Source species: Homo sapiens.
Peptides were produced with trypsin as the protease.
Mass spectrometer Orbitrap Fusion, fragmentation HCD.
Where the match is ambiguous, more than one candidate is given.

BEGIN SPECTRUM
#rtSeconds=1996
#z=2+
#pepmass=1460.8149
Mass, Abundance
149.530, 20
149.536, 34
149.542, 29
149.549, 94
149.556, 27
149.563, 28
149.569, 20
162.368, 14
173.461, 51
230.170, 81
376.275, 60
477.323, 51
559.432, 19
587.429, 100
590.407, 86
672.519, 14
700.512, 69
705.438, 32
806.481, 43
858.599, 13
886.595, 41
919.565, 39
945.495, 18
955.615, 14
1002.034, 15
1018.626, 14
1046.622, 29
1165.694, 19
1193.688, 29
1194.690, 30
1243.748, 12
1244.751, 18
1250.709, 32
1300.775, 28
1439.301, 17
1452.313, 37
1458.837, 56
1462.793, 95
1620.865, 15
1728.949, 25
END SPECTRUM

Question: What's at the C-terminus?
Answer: Lysine [K].

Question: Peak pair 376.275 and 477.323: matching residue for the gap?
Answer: With a residue mass of 101.048, threonine (T) matches the gap of 101.048.

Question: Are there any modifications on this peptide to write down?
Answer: Yes. Reportable: a TMT 6/10/11-plex tag on the N-terminus, a TMT 6/10/11-plex tag on K1, carbamidomethylation on C4 and a TMT 6/10/11-plex tag on K20.

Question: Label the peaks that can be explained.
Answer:
| m/z | ion |
|---|---|
| 376.275 | y1 +K[TMT6plex] |
| 477.323 | y2 +T |
| 590.407 | y3 +I |
| 705.438 | y4 +D |
| 806.481 | y5 +T |
| 919.565 | y6 +L |
| 1243.748 | y9 +PNI |
| 1300.775 | y10 +G |
| 1458.837 | y12 +GT |
| 587.429 | b1 +[TMT6plex]-K[TMT6plex] |
| 700.512 | b2 +I |
| 886.595 | b3 +W |
| 1046.622 | b4 +C[Carbamidomethyl] |
| 1193.688 | b5 +F |
| 1250.709 | b6 +G |
| 1462.793 | b8 +PD |
| 1620.865 | b10 +GT |
| 559.432 | a1 |
| 672.519 | a2 |
| 858.599 | a3 |
| 1018.626 | a4 |
| 1165.694 | a5 |
| 1452.313 | precursor-NH3^2 |
| 230.170 | tag ion |
| 1194.690 | b5 M+1 |
| 1244.751 | y9 M+1 |

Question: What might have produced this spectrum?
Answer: [TMT6plex]-K[TMT6plex]IWC[Carbamidomethyl]FGPDGTGPNILTDITK[TMT6plex]
ID confidence: 99%

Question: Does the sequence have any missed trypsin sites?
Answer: 1 missed: after K1.

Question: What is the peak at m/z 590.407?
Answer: m/z 590.407 represents y3, namely the last 3 residues (ITK), charge 1+.

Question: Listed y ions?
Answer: y1, y2, y3, y4, y5, y6, y9, y10 and y12.

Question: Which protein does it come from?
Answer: Elongation factor 2 (EEF2, P13639), residues 648 to 667.